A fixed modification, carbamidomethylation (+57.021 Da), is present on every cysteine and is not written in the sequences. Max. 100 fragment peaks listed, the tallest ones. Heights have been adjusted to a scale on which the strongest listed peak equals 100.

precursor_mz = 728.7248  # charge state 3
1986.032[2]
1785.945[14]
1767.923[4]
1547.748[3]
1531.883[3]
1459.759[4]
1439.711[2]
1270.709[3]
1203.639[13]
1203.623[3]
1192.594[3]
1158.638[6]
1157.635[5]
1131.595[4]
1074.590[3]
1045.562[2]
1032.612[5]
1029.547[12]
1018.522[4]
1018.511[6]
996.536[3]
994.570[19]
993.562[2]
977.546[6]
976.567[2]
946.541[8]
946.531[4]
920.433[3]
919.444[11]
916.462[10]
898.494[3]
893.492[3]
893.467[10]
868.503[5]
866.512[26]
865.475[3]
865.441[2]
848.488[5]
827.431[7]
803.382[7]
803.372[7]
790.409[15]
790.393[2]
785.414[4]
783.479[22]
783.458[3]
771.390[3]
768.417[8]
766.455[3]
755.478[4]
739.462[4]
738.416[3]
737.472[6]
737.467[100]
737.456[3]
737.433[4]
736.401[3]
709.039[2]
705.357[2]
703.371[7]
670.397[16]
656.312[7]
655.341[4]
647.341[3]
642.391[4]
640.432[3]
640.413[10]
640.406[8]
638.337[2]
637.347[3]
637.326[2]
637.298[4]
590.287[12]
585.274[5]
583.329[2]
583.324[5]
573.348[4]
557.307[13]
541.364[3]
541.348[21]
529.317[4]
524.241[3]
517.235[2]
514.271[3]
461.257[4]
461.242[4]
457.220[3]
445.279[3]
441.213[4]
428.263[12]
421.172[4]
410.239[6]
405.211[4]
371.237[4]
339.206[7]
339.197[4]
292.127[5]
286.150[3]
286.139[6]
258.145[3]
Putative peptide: DGLIPSGGAATLIVESLESAQR, probability 90%
Modified residues: none; Molecular formula: C93H158N26O34; Calculated monoisotopic mass: 2183.1434 Da; Matched intensity: 13%; Backbone bonds with an ion: 9 of 21; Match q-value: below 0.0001; Order taken from the database: D1-L3, P5-L12, S19-R22
Fragment assignments: 790.409 y7, 590.287 y5, 919.444 y8, 893.467 y18^2, 703.371 y6, 286.139 b3, 1767.923 y18-18, 461.242 y4, 1018.522 y9, 1131.595 y10, 286.150 y2-17, 258.145 a3

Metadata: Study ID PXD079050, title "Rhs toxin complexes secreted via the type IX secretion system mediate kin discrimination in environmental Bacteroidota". Sample organism: Chryseobacterium nematophagum. Sample details: material: culture supernatant (secreted proteins); time: overnight culture; extract: TCA precipitation. Protein cleavage by trypsin. The peptides were measured on timsTOF HT.